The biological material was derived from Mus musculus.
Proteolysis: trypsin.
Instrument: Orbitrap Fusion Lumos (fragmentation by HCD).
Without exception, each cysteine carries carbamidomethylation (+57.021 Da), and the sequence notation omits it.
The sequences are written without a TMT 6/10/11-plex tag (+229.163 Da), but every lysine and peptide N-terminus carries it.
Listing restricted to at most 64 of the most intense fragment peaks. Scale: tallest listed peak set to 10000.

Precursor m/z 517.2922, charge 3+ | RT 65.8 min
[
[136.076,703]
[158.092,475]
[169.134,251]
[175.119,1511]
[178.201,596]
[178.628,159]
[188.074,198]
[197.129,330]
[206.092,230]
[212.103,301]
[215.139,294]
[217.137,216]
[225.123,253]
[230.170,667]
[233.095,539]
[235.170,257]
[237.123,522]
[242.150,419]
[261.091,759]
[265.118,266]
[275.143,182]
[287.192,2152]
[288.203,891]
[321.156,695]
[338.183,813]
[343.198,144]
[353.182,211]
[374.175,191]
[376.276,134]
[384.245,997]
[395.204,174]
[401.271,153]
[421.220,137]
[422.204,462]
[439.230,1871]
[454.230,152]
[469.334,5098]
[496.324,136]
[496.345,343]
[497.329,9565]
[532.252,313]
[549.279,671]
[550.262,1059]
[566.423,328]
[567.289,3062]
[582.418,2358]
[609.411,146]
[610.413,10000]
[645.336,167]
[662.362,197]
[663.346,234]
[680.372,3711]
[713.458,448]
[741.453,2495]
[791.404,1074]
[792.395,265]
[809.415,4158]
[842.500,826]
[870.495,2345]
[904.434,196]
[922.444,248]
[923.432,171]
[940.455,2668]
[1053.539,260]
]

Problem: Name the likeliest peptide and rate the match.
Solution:
1. GPILMELQTYR	confident, 99%

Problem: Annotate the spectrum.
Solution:
- 610.41: b4
- 497.33: b3
- 469.33: a3
- 809.42: y6
- 680.37: y5
- 567.29: y4
- 940.46: y7
- 741.45: b5
- 582.42: a4
- 870.50: b6
- 287.19: b1
- 439.23: y3
- 175.12: y1
- 791.40: y6-H2O
- 550.26: y4-NH3
- 384.25: b2
- 842.50: a6
- 338.18: y2
- 261.09: internal ME
- 136.08: imm Y
- 321.16: y2-NH3
- 549.28: y4-H2O
- 230.17: tag ion
- 233.10: internal ME-CO
- 237.12: internal TY-CO
- 158.09: y1-NH3
- 422.20: y3-NH3
- 713.46: a5
- 242.15: internal LQ
- 265.12: internal TY
- 792.40: y6-NH3
- 1053.54: y8
- 922.44: y7-H2O
- 663.35: y5-NH3
- 662.36: y5-H2O
- 374.18: internal LME
- 275.14: y4-H2O(2+)
- 923.43: y7-NH3
- 343.20: internal LQT
- 421.22: y3-H2O

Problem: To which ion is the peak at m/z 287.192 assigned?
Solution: The peak at m/z 287.192 is the ion b1, which here means the first residue (G), charge 1+.

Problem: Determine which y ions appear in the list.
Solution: y1, y2, y3, y4, y5, y6, y7 and y8.